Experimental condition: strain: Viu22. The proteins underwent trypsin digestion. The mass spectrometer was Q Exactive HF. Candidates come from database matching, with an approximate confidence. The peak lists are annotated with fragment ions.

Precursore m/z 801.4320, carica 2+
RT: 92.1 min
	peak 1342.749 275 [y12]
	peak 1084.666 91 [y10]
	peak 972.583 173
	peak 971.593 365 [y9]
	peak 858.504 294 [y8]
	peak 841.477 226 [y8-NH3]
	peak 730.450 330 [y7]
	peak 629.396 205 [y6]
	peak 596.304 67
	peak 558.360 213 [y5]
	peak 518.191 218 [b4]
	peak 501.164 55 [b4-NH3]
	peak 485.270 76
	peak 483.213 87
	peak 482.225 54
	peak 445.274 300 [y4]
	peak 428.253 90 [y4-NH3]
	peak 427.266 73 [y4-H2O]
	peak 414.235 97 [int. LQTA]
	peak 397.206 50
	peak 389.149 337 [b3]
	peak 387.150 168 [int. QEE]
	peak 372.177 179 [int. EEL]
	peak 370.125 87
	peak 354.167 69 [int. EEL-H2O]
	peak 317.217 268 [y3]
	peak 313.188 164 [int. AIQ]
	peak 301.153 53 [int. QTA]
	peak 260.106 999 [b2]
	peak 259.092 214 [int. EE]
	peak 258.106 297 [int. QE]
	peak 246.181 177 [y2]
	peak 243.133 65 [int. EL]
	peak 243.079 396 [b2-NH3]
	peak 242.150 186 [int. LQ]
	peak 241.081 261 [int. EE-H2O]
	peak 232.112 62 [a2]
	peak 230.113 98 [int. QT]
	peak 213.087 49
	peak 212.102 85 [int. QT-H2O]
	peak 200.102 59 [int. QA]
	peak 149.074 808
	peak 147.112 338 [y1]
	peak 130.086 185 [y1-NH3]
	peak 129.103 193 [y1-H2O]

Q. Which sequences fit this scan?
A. MQEELLQTAIQAVK - near certain

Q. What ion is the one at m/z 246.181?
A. mz=246.181; ion=y2; description=the last 2 residues (VK), charge 1+

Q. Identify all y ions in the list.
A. y1, y2, y3, y4, y5, y6, y7, y8, y9, y10 and y12.

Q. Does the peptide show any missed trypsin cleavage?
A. Missed cleavages: none.

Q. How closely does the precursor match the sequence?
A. The m/z calculates to 801.4320, so the error is 0.0 ppm.